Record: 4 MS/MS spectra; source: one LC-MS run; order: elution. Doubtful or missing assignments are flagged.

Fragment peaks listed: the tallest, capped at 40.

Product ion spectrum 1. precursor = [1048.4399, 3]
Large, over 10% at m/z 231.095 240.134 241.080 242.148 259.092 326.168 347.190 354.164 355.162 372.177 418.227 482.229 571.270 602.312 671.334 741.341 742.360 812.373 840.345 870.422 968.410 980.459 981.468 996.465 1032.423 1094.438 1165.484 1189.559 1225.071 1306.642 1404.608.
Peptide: EELQANGSAPAADKEEPAAAGS(+79.97)GAAS(+79.97)PSAAEK as its M+1 isotope
Confidence in the match: leaning
Not ruled out: EELQAN(+0.98)GS(+79.97)APAADKEEPAAAGSGAAS(+79.97)PSAAEK - doubtful
Ion assignments, assuming the first: y3 at 347.19; y4 at 418.23; y6 at 602.31; y8 at 840.35; y10 at 968.41; b2 at 259.09; b3 at 372.18; b5 at 571.27; y7-H3PO4 at 671.33; y8-H3PO4 at 742.36; y10-H3PO4 at 870.42; y12-H3PO4 at 1094.44; y13-H3PO4 at 1165.48; y16-H3PO4 at 1404.61; b2-H2O at 241.08; b3-H2O at 354.16; b4-H2O at 482.23; a2 at 231.10; int. APA at 240.13; int. LQ at 242.15; int. PAAD at 355.16

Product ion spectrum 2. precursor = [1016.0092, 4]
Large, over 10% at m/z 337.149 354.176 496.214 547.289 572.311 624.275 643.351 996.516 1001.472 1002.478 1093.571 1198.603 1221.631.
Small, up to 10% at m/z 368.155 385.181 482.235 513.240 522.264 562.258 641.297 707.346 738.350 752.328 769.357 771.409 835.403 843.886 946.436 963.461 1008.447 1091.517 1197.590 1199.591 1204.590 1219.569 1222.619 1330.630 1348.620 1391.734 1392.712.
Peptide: PQPQQQQQQQQQQQQQQQQQGLGLQPPQQAPTQAR
Confidence in the match: fairly confident
Ion assignments: y5 at 572.31; y6 at 643.35; y7 at 771.41; y9 at 996.52; y10 at 1093.57; y10²⁺ at 547.29; y11 at 1221.63; y13 at 1391.73; b6 at 707.35; b7 at 835.40; b8 at 963.46; b9 at 1091.52; b10 at 1219.57; b5-NH3 at 562.26; b8-NH3 at 946.44; int. QPQ at 354.18; int. QQQ at 385.18; int. QPQQ at 482.24; int. QQQQ at 513.24; int. PPQQA at 522.26; int. PQQQQQ at 738.35

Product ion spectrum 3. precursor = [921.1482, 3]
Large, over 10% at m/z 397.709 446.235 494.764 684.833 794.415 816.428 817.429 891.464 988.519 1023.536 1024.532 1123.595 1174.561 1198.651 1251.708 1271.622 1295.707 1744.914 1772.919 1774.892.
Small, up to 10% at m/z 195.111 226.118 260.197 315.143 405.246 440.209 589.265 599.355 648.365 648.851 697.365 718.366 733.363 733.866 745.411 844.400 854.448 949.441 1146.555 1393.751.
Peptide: AGWVDYTRPQPPPPPLPPPPEAQPR as its M+1 isotope
Confidence in the match: fairly confident
Ion assignments: y6 at 697.37; y7 at 794.42; y7²⁺ at 397.71; y8 at 891.46; y8²⁺ at 446.24; y9 at 988.52; y9²⁺ at 494.76; y11 at 1198.65; y12 at 1295.71; y12²⁺ at 648.37; y14²⁺ at 745.41; b3 at 315.14; b8 at 949.44; b10 at 1174.56; b11 at 1271.62; b12²⁺ at 684.83; b13²⁺ at 733.36; b16 at 1772.92; b19-H2O²⁺ at 1023.54; a16 at 1744.91; int. PP at 195.11; int. PQ at 226.12; int. PPPL at 405.25; int. PPPPPL at 599.36; b13²⁺+i at 733.87

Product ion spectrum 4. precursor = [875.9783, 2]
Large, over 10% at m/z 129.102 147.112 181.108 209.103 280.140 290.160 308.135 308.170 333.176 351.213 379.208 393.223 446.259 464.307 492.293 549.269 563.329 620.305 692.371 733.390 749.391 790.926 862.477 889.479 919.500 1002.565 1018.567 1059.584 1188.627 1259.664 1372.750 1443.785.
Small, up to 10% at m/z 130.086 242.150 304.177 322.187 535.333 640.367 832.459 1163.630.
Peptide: VAHALAEGLGVIACIGEK
Confidence in the match: confident
Ion assignments: y1 at 147.11; y3 at 333.18; y4 at 446.26; y5 at 549.27; y6 at 620.31; y7 at 733.39; y8 at 832.46; y9 at 889.48; y10 at 1002.57; y11 at 1059.58; y12 at 1188.63; y13 at 1259.66; y14 at 1372.75; y15 at 1443.79; y16²⁺ at 790.93; b3 at 308.17; b4 at 379.21; b5 at 492.29; b6 at 563.33; b7 at 692.37; b8 at 749.39; b9 at 862.48; b10 at 919.50; b11 at 1018.57; y1-H2O at 129.10; y1-NH3 at 130.09; b3-H2O at 290.16; a4 at 351.21; a6 at 535.33; int. AH-CO at 181.11; int. AH at 209.10; int. AHA at 280.14; int. HAL at 322.19; int. AHAL at 393.22

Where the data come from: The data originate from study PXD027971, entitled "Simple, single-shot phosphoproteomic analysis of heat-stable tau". The study's record names Macaca mulatta and Rattus norvegicus. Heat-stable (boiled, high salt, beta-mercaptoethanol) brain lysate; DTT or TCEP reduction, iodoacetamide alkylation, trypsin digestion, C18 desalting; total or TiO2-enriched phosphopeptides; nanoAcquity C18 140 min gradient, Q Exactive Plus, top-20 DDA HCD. Experimental condition: material: dorsolateral prefrontal cortex; time: 25.3 years of age; age group: aged; extract: heat-stable fraction, total lysate (unenriched). The proteins underwent trypsin digestion.